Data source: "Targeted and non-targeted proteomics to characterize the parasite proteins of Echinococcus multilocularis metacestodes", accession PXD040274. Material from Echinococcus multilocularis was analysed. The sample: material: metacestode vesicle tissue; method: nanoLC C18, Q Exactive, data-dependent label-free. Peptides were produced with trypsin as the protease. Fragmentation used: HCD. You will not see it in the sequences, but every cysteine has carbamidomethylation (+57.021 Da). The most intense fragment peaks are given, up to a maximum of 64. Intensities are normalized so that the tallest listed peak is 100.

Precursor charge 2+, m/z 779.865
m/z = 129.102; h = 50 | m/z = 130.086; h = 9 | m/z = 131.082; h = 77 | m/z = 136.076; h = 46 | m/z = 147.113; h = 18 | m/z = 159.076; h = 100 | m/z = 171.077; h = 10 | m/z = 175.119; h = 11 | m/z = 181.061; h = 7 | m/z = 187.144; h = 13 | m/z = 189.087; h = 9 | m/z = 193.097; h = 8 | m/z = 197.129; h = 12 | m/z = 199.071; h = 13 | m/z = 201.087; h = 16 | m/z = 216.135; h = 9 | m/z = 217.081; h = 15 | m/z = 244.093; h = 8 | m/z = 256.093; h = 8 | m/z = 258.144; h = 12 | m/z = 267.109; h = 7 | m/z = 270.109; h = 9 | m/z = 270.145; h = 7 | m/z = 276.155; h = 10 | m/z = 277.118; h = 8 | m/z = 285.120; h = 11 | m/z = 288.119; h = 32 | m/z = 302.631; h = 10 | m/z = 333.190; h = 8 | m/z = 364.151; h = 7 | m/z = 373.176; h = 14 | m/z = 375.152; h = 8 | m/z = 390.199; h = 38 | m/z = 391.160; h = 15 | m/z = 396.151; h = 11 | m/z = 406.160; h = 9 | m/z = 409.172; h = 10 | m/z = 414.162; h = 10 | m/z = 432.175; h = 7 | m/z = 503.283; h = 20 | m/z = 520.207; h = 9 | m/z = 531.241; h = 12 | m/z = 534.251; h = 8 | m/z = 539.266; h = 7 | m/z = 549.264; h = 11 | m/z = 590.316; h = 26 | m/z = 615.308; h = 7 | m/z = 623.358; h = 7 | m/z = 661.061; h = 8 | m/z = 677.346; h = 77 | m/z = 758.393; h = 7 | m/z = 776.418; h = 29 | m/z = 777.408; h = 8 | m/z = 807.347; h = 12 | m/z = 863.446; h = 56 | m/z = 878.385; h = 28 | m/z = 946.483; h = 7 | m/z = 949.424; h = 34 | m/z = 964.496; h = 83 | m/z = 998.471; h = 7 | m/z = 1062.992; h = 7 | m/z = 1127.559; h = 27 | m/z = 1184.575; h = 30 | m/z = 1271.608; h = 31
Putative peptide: SAESGYTSVSSLNEK
Probability correct: 99%
Chemical formula: C64H103N17O28 | Monoisotopic mass: 1557.7158 Da | Share of listed intensity explained: 73% | Bonds covered: 13 of 14 | Source protein: Target SNARE coiled coil region (EmuJ_001128000, A0A068YN30) | Location: 34-48 | Species: Echinococcus multilocularis | Observed mass: 1557.715 Da | Order not fixed by the main ion series: S1-A2
What each peak is:
m/z = 129.102; h = 50; ann = y1-H2O | m/z = 130.086; h = 9; ann = y1-NH3 | m/z = 131.082; h = 77; ann = a2 | m/z = 136.076; h = 46; ann = imm(Y) | m/z = 147.113; h = 18; ann = y1 | m/z = 159.076; h = 100; ann = b2 | m/z = 171.077; h = 10; ann = int. TS-H2O | m/z = 175.119; h = 11; ann = n/a | m/z = 181.061; h = 7; ann = n/a | m/z = 187.144; h = 13; ann = n/a | m/z = 189.087; h = 9; ann = int. TS | m/z = 193.097; h = 8; ann = n/a | m/z = 197.129; h = 12; ann = n/a | m/z = 199.071; h = 13; ann = int. ES-H2O | m/z = 201.087; h = 16; ann = int. AE | m/z = 216.135; h = 9; ann = n/a | m/z = 217.081; h = 15; ann = int. ES | m/z = 244.093; h = 8; ann = int. NE | m/z = 256.093; h = 8; ann = n/a | m/z = 258.144; h = 12; ann = y2-H2O | m/z = 267.109; h = 7; ann = n/a | m/z = 270.109; h = 9; ann = b3-H2O | m/z = 270.145; h = 7; ann = n/a | m/z = 276.155; h = 10; ann = y2 | m/z = 277.118; h = 8; ann = n/a | m/z = 285.120; h = 11; ann = n/a | m/z = 288.119; h = 32; ann = b3 | m/z = 302.631; h = 10; ann = n/a | m/z = 333.190; h = 8; ann = n/a | m/z = 364.151; h = 7; ann = n/a | m/z = 373.176; h = 14; ann = y3-NH3 | m/z = 375.152; h = 8; ann = b4 | m/z = 390.199; h = 38; ann = y3 | m/z = 391.160; h = 15; ann = n/a | m/z = 396.151; h = 11; ann = n/a | m/z = 406.160; h = 9; ann = n/a | m/z = 409.172; h = 10; ann = int. SGYT | m/z = 414.162; h = 10; ann = b5-H2O | m/z = 432.175; h = 7; ann = b5 | m/z = 503.283; h = 20; ann = y4 | m/z = 520.207; h = 9; ann = n/a | m/z = 531.241; h = 12; ann = n/a | m/z = 534.251; h = 8; ann = n/a | m/z = 539.266; h = 7; ann = n/a | m/z = 549.264; h = 11; ann = n/a | m/z = 590.316; h = 26; ann = y5 | m/z = 615.308; h = 7; ann = n/a | m/z = 623.358; h = 7; ann = n/a | m/z = 661.061; h = 8; ann = n/a | m/z = 677.346; h = 77; ann = y6 | m/z = 758.393; h = 7; ann = n/a | m/z = 776.418; h = 29; ann = y7 | m/z = 777.408; h = 8; ann = n/a | m/z = 807.347; h = 12; ann = n/a | m/z = 863.446; h = 56; ann = y8 | m/z = 878.385; h = 28; ann = n/a | m/z = 946.483; h = 7; ann = y9-H2O | m/z = 949.424; h = 34; ann = n/a | m/z = 964.496; h = 83; ann = y9 | m/z = 998.471; h = 7; ann = n/a | m/z = 1062.992; h = 7; ann = n/a | m/z = 1127.559; h = 27; ann = y10 | m/z = 1184.575; h = 30; ann = y11 | m/z = 1271.608; h = 31; ann = y12